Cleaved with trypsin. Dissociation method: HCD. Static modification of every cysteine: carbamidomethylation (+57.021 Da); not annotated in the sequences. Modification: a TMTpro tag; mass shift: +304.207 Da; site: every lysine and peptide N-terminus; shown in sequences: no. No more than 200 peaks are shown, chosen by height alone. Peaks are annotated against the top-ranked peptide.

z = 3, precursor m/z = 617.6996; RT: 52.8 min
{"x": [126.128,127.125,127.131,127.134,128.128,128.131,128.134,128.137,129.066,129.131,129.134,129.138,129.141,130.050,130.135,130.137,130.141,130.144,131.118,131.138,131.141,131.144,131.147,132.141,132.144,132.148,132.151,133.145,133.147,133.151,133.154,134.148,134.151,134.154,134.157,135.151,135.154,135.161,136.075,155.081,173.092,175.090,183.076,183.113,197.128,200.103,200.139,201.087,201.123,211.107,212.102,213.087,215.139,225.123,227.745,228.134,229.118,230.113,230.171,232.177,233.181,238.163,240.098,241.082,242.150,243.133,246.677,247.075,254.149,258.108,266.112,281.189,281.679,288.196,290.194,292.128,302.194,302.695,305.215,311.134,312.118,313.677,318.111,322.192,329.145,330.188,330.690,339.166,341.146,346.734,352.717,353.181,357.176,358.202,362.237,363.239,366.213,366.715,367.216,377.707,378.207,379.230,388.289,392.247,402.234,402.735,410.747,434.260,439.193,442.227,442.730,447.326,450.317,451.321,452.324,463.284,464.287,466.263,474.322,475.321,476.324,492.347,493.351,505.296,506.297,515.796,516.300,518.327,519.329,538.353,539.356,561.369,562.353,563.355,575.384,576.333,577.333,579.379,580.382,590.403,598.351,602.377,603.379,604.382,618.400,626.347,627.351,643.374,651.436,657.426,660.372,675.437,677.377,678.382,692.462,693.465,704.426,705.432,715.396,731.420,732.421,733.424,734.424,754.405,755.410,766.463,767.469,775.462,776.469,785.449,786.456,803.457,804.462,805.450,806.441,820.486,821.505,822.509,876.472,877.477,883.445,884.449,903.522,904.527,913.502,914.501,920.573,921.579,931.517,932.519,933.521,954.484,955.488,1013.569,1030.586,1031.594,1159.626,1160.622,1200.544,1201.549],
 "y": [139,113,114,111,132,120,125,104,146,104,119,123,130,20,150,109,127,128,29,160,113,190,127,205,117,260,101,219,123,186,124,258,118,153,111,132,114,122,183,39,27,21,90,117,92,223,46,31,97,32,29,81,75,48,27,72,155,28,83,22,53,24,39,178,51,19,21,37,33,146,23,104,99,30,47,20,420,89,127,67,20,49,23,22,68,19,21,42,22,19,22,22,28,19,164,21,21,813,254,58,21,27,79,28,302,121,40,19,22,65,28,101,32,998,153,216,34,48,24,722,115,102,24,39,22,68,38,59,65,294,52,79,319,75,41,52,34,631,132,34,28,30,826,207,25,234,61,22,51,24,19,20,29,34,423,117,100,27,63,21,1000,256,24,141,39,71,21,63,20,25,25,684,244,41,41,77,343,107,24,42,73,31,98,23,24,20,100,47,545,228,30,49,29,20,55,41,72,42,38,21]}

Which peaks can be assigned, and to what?
126.13 [tag reporter]; 127.13 [tag reporter]; 127.13 [tag reporter]; 127.13 [tag reporter]; 128.13 [tag reporter]; 128.13 [tag reporter]; 128.13 [tag reporter]; 128.14 [tag reporter]; 129.13 [tag reporter]; 129.13 [tag reporter]; 129.14 [tag reporter]; 129.14 [tag reporter]; 130.14 [tag reporter]; 130.14 [tag reporter]; 130.14 [tag reporter]; 130.14 [tag reporter]; 131.14 [tag reporter]; 131.14 [tag reporter]; 131.14 [tag reporter]; 131.15 [tag reporter]; 132.14 [tag reporter]; 132.14 [tag reporter]; 132.15 [tag reporter]; 132.15 [tag reporter]; 133.15 [tag reporter]; 133.15 [tag reporter]; 133.15 [tag reporter]; 133.15 [tag reporter]; 134.15 [tag reporter]; 134.15 [tag reporter]; 134.15 [tag reporter]; 134.16 [tag reporter]; 135.15 [tag reporter]; 135.15 [tag reporter]; 135.16 [tag reporter]; 173.09 [int(EA-CO)]; 183.08 [int(EA-H2O)]; 200.10 [int(AQ)]; 200.14 [int(QV-CO)]; 201.09 [int(EA)]; 201.12 [int(VE-CO)]; 211.11 [int(VE-H2O)]; 215.14 [int(EL-CO)]; 225.12 [int(EL-H2O)]; 228.13 [int(QV)]; 229.12 [int(VE)]; 230.11 [int(QE-CO)]; 240.10 [int(QE-H2O)]; 242.15 [int(IQ)]; 243.13 [int(EL)]; 258.11 [int(QE)]; 281.68 [y(2)-NH3^2+]; 290.19 [y(2)^2+]; 305.22 [tag ion]; 311.13 [int(QEA-H2O)]; 329.15 [int(QEA)]; 339.17 [int(QVE-H2O)]; 346.73 [y(3)^2+]; 357.18 [int(QVE)]; 362.24 [b(1)]; 363.24 [b(1) isotope]; 442.23 [int(IQEA)]; 447.33 [a(2)]; 451.32 [y(1)]; 452.32 [y(1) isotope]; 475.32 [b(2)]; 476.32 [b(2) isotope]; 561.37 [y(2)-H2O]; 562.35 [y(2)-NH3]; 563.36 [y(2)-NH3 isotope]; 575.38 [a(3)]; 579.38 [y(2)]; 580.38 [y(2) isotope]; 603.38 [b(3)]; 604.38 [b(3) isotope]; 675.44 [y(3)-NH3]; 692.46 [y(3)]; 693.47 [y(3) isotope]; 704.43 [a(4)]; 705.43 [a(4) isotope]; 715.40 [b(4)-NH3]; 732.42 [b(4)]; 733.42 [b(4) isotope]; 734.42 [b(4) 2nd isotope]; 775.46 [a(5)]; 776.47 [a(5) isotope]; 785.45 [b(5)-H2O]; 786.46 [b(5)-H2O isotope]; 803.46 [b(5)]; 804.46 [b(5) isotope]; 821.51 [y(4)]; 822.51 [y(4) isotope]; 903.52 [a(6)]; 904.53 [a(6) isotope]; 913.50 [b(6)-H2O]; 914.50 [b(6)-H2O isotope]; 920.57 [y(5)]; 921.58 [y(5) isotope]; 931.52 [b(6)]; 932.52 [b(6) isotope]; 933.52 [b(6) 2nd isotope]; 1030.59 [b(7)]; 1031.59 [b(7) isotope]; 1159.63 [b(8)]; 1160.62 [b(8) isotope]

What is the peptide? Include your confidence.
GIQEAQVELQK (prob. 99%)

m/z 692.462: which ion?
Ion y(3) is the peak at m/z 692.462: the last 3 residues (LQK), charge 1+.

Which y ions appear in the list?
y1, y2, y3, y4 and y5.

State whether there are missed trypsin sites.
None.

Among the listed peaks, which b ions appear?
b1, b2, b3, b4, b5, b6, b7 and b8.